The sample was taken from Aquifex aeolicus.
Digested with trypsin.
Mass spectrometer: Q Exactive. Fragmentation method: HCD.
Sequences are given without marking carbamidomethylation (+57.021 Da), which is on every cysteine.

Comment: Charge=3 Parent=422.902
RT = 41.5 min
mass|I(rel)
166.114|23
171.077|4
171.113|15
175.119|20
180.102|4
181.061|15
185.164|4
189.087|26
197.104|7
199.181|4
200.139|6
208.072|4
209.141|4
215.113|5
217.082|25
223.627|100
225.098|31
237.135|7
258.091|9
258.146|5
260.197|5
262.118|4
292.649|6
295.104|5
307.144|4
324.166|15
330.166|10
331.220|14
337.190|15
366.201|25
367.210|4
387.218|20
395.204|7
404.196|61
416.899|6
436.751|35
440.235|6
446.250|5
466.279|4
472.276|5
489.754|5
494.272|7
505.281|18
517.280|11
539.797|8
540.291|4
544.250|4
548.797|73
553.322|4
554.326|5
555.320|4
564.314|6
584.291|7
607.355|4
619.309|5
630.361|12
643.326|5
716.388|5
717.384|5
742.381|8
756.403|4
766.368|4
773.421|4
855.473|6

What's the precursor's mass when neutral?
That works out to 1265.684 Da: (m/z − 1.00728) × 3.

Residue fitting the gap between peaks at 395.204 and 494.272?
The step is 99.068; valine (V) has residue mass 99.068 and matches it.

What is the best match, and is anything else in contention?
- GLSHVLVDDRR (0.99)

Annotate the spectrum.
y(1) (175.119), y(2) (331.220), y(2) 2+ (166.114), y(3) (446.250), y(3) 2+ (223.627), y(6) (773.421), y(6) 2+ (387.218), y(7) 2+ (436.751), y(8) 2+ (505.281), y(8) 3+ (337.190), y(9) 2+ (548.797), y(9) 3+ (366.201), b(2) (171.113), b(3) (258.146), b(4) (395.204), b(5) (494.272), b(6) (607.355), y(3)-NH3 2+ (215.113), y(4)-NH3 (544.250), y(6)-NH3 (756.403), y(7)-NH3 (855.473), y(9)-H2O 2+ (539.797), a(4) (367.210), a(5) (466.279), precursor-H2O 3+ (416.899), SH-CO internal (197.104), HV-CO internal (209.141), SH internal (225.098), HV internal (237.135), SHV internal (324.166)